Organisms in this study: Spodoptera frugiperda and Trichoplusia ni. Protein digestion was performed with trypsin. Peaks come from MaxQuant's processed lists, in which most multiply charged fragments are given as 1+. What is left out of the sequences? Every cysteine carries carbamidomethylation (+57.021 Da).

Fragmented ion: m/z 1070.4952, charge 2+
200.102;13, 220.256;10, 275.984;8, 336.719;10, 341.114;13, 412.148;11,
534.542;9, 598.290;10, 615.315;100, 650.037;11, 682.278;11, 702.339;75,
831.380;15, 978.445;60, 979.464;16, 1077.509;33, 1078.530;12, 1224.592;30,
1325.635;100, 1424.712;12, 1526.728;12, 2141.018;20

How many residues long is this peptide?
It contains 19 residues.

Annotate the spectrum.
- 615.315: y5
- 1325.635: y11
- 702.339: y6
- 978.445: y8
- 1077.509: y9
- 1224.592: y10
- 831.380: y7
- 200.102: b2
- 1424.712: y12
- 412.148: b4-17
- 598.290: y5-17

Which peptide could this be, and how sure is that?
AQDNADTVTFVFESPNQEK
Certainty: 99%
Other contenders: n/a

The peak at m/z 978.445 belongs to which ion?
The annotation at m/z 978.445 is y8, which stands for the last 8 residues (FESPNQEK), charge 1+.

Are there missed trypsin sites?
No missed cleavages.

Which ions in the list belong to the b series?
b2.